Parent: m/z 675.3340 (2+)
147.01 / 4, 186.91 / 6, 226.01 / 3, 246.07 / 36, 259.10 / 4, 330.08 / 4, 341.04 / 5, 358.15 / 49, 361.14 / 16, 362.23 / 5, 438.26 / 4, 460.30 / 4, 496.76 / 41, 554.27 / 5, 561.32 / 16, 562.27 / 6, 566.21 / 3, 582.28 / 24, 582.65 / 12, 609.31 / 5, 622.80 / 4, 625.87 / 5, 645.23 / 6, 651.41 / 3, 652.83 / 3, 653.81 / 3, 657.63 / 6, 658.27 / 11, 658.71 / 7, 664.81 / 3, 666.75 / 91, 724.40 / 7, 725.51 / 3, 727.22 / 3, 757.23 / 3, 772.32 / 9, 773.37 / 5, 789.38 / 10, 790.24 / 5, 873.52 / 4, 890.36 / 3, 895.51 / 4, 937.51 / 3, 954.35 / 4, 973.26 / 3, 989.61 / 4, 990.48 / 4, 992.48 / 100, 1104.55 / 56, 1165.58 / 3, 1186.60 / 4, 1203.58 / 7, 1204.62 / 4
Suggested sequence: VSGNPGNYTVDVK, 99%
Modifications: none
Share of listed intensity explained: 84%
Bonds covered: 10 of 12
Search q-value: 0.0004
Protein match: Heterodisulfide reductase, subunit A (HdrA) (dsmv_0617, S7TFB8)
Protein positions: 90-102
Neutral mass: 1348.653 Da
Stretches of unproven order: G3-N4, G6-N7
Peak assignments: 147.01: y1, 226.01: b3-18, 246.07: y2, 330.08: a4, 341.04: b4-17, 358.15: b4, 361.14: y3, 362.23: y3 iso1, 438.26: b5-17, 460.30: y4, 496.76: y9^2, 561.32: y5, 562.27: y5 iso1, 582.28: y11^2, 609.31: b7-17, 625.87: y12^2, 666.75: prec-18^2, 724.40: y6, 725.51: y6 iso1, 772.32: b8-17, 773.37: b8-17 iso1, 789.38: b8, 790.24: b8 iso1, 890.36: b9, 895.51: y8, 992.48: y9, 1104.55: b11, 1186.60: b12-17, 1203.58: b12, 1204.62: b12 iso1

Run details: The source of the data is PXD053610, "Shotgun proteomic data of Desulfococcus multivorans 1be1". The sample under study is from Desulfococcus multivorans DSM 2059. Recorded for this sample: strain: 1be1 (DSM 2059); material: cells; extract: whole-cell lysate, tryptic digest (soluble proteins, shotgun). Peptides were produced with trypsin as the protease. MS/MS acquired on Bruker Daltonics amaZon series. Fragment tolerance: 0.5 m/z.